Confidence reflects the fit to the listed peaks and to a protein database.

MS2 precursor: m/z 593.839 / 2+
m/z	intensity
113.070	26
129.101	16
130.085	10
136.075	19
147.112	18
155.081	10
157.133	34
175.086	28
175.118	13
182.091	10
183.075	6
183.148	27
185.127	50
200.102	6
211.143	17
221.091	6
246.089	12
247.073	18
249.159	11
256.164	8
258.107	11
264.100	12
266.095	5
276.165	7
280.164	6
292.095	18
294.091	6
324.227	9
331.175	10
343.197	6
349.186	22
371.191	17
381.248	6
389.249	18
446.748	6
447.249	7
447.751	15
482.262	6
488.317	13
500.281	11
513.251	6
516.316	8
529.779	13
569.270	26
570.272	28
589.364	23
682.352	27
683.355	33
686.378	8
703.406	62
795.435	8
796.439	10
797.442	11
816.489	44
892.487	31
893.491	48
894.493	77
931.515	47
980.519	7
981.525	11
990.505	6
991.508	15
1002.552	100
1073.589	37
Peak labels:
m/z 157.133: a2
m/z 175.118: y1
m/z 185.127: b2
m/z 256.164: b3
m/z 258.107: AAD internal
m/z 276.165: y2
m/z 343.197: a4
m/z 371.191: b4
m/z 389.249: y3
m/z 488.317: y4
m/z 589.364: y5
m/z 686.378: y6-NH3
m/z 703.406: y6
m/z 816.489: y7
m/z 894.493: b9-NH3
m/z 931.515: y8
m/z 1002.552: y9
m/z 1073.589: y10
Best candidate: LAADLNTVLTR
Estimated confidence: 99%
Modifications: none
Chemical formula: C51H91N15O17
Monoisotopic mass: 1185.6717 Da
Share of listed intensity explained: 46%
Bond coverage: 10 of 10
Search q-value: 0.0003
Measured neutral mass: 1185.663 Da
Stretches of unproven order: none

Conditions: The sample was digested using trypsin. Mass spectrometer Orbitrap Fusion Lumos, fragmentation HCD.